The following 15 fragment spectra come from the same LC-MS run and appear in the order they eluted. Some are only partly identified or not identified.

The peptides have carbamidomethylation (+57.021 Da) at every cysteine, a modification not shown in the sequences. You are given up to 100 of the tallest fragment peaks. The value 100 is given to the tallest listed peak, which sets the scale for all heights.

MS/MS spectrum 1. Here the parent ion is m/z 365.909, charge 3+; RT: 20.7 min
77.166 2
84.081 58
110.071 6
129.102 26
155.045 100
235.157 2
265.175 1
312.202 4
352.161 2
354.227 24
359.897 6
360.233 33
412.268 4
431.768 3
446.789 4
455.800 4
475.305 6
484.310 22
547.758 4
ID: no peptide assigned

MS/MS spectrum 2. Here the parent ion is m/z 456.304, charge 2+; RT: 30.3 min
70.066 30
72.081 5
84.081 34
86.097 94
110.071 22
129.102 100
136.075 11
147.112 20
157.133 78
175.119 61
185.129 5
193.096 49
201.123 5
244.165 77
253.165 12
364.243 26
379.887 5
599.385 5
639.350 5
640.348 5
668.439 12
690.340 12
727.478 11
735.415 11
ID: AIKNKIPK
Probability: 75%
Peak assignments:
y1	147.112
y2	244.165
y5	599.385
y6	727.478
y6(2+)	364.243
b2	185.129
b6	668.439
y1-H2O	129.102
a2	157.133
P immonium	70.066
K-NH3 immonium	84.081
L/I immonium	86.097

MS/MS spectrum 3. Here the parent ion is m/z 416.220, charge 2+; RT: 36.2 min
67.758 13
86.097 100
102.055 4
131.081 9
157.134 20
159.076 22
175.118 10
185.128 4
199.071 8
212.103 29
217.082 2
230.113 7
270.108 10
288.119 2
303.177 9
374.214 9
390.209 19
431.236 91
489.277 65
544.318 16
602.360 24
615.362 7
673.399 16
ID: ESALGAGAR
Probability: 95%
Taxon: Pseudomonas putida
Residues whose order the peaks leave open: E1-S2, G7-A8
Peak assignments:
y1	175.118
y3	303.177
y4	374.214
y5	431.236
y6	544.318
y7	615.362
b2	217.082
b3	288.119
b2-H2O	199.071
b3-H2O	270.108
a1	102.055
internal-SA-CO	131.081
internal-AL-CO	157.134
internal-SA	159.076
internal-AL	185.128
L/I immonium	86.097

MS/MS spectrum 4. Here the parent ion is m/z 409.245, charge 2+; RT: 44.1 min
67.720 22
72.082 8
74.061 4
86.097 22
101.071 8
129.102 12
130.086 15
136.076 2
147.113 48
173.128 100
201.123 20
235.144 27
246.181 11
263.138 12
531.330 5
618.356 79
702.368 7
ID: none found

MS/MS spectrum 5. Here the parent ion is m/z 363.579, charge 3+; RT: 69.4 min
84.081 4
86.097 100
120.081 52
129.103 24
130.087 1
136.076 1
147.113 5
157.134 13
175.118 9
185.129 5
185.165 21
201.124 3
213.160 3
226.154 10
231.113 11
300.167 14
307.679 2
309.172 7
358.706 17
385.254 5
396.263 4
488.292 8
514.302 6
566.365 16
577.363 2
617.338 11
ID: IAIPKPPKPK
Probability: 75%
Peak assignments:
y1	147.113
y5	566.365
y7(2+)	396.263
b2	185.129
y1-H2O	129.103
y1-NH3	130.087
y2-H2O	226.154
a2	157.134
K-NH3 immonium	84.081
L/I immonium	86.097

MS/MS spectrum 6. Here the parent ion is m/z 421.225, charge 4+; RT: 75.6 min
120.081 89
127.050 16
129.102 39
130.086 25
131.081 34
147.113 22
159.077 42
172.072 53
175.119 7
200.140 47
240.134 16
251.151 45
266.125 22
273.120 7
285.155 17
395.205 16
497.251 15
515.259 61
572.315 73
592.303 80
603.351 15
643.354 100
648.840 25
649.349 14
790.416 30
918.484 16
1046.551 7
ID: TGNLLHQQFAGRPDK
Probability: 99%
Taxon: Pseudomonas putida
Residues whose order the peaks leave open: T1-G2, G11-D14
Peak assignments:
y1	147.113
y5	572.315
y6	643.354
y7	790.416
y8	918.484
y9	1046.551
y10(2+)	592.303
y10(3+)	395.205
y11(2+)	648.840
b2	159.077
b3	273.120
y1-H2O	129.102
y1-NH3	130.086
y9-NH3(2+)	515.259
a2	131.081
internal-GN	172.072
internal-LH	251.151
internal-HQ	266.125
internal-GNL	285.155
F immonium	120.081

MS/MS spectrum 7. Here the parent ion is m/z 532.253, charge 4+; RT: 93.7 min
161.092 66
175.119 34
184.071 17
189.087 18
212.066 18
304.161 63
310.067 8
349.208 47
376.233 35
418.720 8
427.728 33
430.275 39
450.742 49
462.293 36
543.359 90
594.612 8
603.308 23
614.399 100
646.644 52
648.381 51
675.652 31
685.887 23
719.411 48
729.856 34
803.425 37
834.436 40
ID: TSGVADHYADNDEHALAIAR
Probability: 45%
Also possible: TSGVADHYADNDEHALALAR (prob. 45%)
Peak assignments (first sequence):
y1	175.119
y4	430.275
y5	543.359
y6	614.399
y7(2+)	376.233
y13(2+)	729.856
y16(3+)	594.612
y18(3+)	646.644
y19(3+)	675.652
b2	189.087
a2	161.092

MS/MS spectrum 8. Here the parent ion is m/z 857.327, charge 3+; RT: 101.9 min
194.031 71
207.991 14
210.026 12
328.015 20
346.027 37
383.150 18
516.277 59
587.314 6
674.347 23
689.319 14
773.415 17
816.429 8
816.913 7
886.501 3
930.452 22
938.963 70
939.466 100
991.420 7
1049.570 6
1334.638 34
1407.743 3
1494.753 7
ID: no peptide assigned

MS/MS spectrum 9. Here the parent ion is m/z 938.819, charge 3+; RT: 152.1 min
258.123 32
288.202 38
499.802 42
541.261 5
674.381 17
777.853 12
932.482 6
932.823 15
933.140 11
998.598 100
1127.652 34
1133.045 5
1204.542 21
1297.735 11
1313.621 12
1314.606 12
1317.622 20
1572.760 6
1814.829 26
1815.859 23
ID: AWVEGMRADEGLTTGIEPVKTVGELR
Probability: 60%
Peak assignments:
y2	288.202
y6	674.381
y9	998.598
y9(2+)	499.802
y12	1297.735
b2	258.123
parent-NH3(3+)	933.140

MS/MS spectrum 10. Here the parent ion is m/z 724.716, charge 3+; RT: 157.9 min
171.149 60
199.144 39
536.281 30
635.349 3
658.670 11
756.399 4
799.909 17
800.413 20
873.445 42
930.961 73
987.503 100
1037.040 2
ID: VVIDFSGRPGLQMHVPYTR
Probability: 90%
Taxon: Pseudomonas putida
Residues whose order the peaks leave open: G7-H14, P16-R19
Peak assignments:
y4	536.281
y5	635.349
y13(2+)	756.399
y14(2+)	799.909
y15(2+)	873.445
y16(2+)	930.961
y17(2+)	987.503
y17(3+)	658.670
y18(2+)	1037.040
b2	199.144
a2	171.149
y14(2+) 13C	800.413

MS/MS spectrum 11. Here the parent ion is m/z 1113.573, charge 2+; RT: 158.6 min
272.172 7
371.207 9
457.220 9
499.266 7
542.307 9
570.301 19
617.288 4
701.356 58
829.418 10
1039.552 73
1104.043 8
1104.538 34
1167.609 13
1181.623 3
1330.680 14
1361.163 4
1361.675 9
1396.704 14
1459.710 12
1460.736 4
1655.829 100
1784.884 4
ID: WLAAGAPVEYQPIQPSAAEAR via the M+1 peak
Probability: 90%
Residues whose order the peaks leave open: W1-A3, A4-G5, P7-V8, P12-I13, P15-R21
Peak assignments:
y7	701.356
y8	829.418
y10	1039.552
y11	1167.609
y12	1330.680
y13	1459.710
y15	1655.829
b3	371.207
b5	499.266
b6	570.301
b13	1396.704
a2	272.172
a6	542.307
parent-NH3(2+)	1104.538
internal-PVEYQ	617.288

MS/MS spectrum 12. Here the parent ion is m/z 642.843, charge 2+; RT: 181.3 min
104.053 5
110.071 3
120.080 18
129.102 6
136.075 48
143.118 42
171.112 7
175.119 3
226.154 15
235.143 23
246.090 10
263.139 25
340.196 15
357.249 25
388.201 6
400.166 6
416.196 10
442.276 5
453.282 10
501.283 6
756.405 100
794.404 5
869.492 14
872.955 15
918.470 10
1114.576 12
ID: GLGGMLPGGGMPKL
Probability: 45%
Also possible: GLGGMLPGGGMPKI (prob. 45%)
Peak assignments (first sequence):
y3	357.249
y8	756.405
y9	869.492
y12	1114.576
b2	171.112
b5	416.196
a2	143.118
a5	388.201
internal-PK	226.154
internal-GGM	246.090
internal-PGGGM	400.166
M immonium	104.053

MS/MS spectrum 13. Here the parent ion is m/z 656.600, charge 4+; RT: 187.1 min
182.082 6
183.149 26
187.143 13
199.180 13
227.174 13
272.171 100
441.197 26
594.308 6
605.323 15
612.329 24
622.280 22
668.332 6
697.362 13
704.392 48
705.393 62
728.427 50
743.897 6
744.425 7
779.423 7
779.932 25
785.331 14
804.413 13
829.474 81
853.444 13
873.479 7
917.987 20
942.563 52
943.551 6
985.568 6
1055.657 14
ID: ADLPIDDLNVASNETLITPDQLKK
Probability: 90%
Taxon: Pseudomonas putida
Residues whose order the peaks leave open: A1-L8, N9-V10, S12-T15, P19-K24
Peak assignments:
y6	728.427
y7	829.474
y8	942.563
y9	1055.657
y13(2+)	743.897
y14(2+)	779.423
b8	853.444
internal-PIDD	441.197

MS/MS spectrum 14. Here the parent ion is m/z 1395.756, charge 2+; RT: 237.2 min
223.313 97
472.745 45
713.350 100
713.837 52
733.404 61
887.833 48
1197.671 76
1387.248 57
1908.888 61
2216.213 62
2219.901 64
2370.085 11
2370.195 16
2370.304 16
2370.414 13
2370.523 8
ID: not identified

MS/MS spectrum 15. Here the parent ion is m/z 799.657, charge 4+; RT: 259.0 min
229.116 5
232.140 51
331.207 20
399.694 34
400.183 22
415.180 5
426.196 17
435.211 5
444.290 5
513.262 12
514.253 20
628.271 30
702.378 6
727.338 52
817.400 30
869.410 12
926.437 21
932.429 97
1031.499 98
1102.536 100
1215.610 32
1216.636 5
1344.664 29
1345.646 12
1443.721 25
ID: TIPQAEAMVAAGVDIDAVVEIAVDDEEIVGR
Probability: 90%
Taxon: Pseudomonas putida
Residues whose order the peaks leave open: T1-V18, G30-R31
Peak assignments:
y2	232.140
y3	331.207
y4	444.290
y6	702.378
y7	817.400
y8	932.429
y9	1031.499
y10	1102.536
y11	1215.610
y12	1344.664
y13	1443.721
internal-DI	229.116
internal-QAEA	400.183
internal-DIDA	415.180
internal-PQAE	426.196
internal-PQAEAM	628.271

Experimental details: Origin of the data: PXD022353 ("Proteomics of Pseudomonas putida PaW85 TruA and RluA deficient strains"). Sample from Pseudomonas putida KT2440. Sample details: strain: PaW85 (KT2440 isogenic); material: whole cells; genotype: truA deletion; medium: M9 glucose + casamino acids; time: mid-log phase. Protein digestion was performed with trypsin. Which instrument? LTQ Orbitrap XL.